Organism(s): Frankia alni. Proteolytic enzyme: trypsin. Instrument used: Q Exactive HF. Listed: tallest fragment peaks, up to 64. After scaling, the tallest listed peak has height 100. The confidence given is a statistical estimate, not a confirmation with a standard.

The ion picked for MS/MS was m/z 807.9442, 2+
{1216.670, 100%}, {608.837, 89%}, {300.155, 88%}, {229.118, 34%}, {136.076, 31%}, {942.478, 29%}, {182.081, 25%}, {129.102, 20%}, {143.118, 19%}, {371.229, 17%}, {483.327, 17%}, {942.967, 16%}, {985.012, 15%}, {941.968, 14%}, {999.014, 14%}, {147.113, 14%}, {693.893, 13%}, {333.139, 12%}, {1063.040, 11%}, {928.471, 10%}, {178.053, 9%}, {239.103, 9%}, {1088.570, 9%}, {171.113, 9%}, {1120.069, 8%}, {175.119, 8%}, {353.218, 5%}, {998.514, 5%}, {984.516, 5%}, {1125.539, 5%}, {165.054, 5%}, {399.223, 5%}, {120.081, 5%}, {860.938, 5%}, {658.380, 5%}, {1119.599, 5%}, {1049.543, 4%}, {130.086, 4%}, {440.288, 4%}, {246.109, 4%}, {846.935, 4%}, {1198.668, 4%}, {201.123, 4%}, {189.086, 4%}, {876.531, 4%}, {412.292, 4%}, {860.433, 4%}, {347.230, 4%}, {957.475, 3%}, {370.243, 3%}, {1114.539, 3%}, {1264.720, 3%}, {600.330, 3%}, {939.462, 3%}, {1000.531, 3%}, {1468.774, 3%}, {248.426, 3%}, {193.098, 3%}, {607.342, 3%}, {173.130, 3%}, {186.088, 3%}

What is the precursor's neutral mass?
The expression (m/z − 1.00728) × 2 evaluates to 1613.874 Da.

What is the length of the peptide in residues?
Number of residues: 15.

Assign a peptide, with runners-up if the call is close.
LDAVPGADRLPYSLK (99%)

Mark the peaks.
147.113 → y1
347.230 → y3
607.342 → y5
876.531 → y7
1216.670 → y11
608.837 → y11 2+
658.380 → y12 2+
693.893 → y13 2+
229.118 → b2
300.155 → b3
399.223 → b4
1468.774 → b14
129.102 → y1-H2O
130.086 → y1-NH3
1198.668 → y11-H2O
600.330 → y11-NH3 2+
1088.570 → b11-NH3
201.123 → a2
371.229 → a4
143.118 → int AV-CO
171.113 → int AV
136.076 → imm(Y)

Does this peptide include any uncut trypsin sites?
It contains 1, located after R9.